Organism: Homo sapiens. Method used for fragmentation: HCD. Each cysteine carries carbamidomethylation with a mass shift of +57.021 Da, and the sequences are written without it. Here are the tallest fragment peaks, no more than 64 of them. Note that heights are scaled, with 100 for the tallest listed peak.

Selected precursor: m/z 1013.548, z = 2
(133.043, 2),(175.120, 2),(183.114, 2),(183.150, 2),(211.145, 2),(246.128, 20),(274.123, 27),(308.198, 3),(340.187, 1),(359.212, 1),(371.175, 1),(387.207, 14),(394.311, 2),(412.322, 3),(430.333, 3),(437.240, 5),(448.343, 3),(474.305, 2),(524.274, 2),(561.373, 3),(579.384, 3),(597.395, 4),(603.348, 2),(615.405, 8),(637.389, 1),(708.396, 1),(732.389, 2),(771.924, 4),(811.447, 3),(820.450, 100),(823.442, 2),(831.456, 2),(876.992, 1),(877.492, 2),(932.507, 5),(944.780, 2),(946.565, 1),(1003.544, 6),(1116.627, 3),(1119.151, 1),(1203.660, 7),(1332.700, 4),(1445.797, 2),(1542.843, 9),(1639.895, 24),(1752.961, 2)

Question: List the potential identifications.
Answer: CLLPPLESLATVEETVVR, almost certain, 99%

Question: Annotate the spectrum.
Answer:
- y15²⁺, 820.45
- b2, 274.12
- y15, 1639.90
- a2, 246.13
- b3, 387.21
- y14, 1542.84
- y11, 1203.66
- y9, 1003.54
- int PPLE, 437.24
- y8, 932.51
- y12, 1332.70
- y14²⁺, 771.92
- y15-H2O²⁺, 811.45
- y10, 1116.63
- int LPP, 308.20
- y13, 1445.80
- int LP, 211.15
- y4, 474.31
- y6, 732.39
- y7, 831.46
- int LP-CO, 183.15
- y5, 603.35
- y1, 175.12
- int PPLES, 524.27
- b7, 823.44
- a1, 133.04
- y16²⁺ isotope, 877.49
- a3, 359.21
- int PLE, 340.19
- y16²⁺, 876.99

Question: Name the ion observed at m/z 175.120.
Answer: m/z 175.120, ion y1, the last residue (R), charge 1+.

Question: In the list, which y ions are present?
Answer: y1, y4, y5, y6, y7, y8, y9, y10, y11, y12, y13, y14, y15 and y16.

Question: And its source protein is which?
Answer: Serine/threonine-protein phosphatase 2A 65 kDa regulatory subunit A alpha isoform (PPP2R1A, P30153), residues 88 to 105.